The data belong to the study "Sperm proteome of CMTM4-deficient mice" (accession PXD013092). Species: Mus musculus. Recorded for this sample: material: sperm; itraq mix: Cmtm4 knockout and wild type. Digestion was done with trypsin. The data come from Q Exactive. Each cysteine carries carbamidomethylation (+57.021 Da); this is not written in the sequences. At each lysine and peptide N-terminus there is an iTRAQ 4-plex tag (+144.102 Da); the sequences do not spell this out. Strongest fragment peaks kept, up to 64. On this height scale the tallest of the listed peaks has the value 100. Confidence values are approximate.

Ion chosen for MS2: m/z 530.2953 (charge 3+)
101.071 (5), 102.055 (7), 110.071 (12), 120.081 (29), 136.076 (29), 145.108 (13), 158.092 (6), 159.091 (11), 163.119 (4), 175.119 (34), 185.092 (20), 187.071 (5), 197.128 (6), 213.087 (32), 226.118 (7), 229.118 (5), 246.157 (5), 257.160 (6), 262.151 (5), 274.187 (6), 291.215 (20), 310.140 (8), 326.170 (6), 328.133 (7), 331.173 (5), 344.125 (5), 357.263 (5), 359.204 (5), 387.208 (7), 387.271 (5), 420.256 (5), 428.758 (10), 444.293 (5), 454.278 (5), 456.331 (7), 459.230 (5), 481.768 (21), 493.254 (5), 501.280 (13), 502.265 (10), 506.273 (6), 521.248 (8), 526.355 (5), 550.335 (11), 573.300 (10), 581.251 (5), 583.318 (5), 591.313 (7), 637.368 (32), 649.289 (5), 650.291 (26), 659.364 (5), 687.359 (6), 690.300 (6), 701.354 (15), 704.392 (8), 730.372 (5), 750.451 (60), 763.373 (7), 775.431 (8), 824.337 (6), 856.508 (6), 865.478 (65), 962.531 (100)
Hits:
#1 DLEAQIAIVTESR	90%
Elemental formula: C65[13C]3H117N18[15N]O24; Monoisotopic mass: 1587.8590 Da; Precursor mass error: +3.2 ppm; Explained intensity: 16%; Cleavages seen: 8 of 12; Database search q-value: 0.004; Organism: Mus musculus; Observed mass: 1587.864 Da; Residues the ladder does not order: D1-E3, V9-E11
Fragment matches: 175.119 -> y1 +R, 262.151 -> y2 +S, 591.313 -> y5 +VTE, 704.392 -> y6 +I, 775.431 -> y7 +A, 502.265 -> b3 +DLE, 573.300 -> b4 +A, 701.354 -> b5 +Q, 158.092 -> y1-NH3, 101.071 -> immonium Q, 102.055 -> immonium E, 145.108 -> whole tag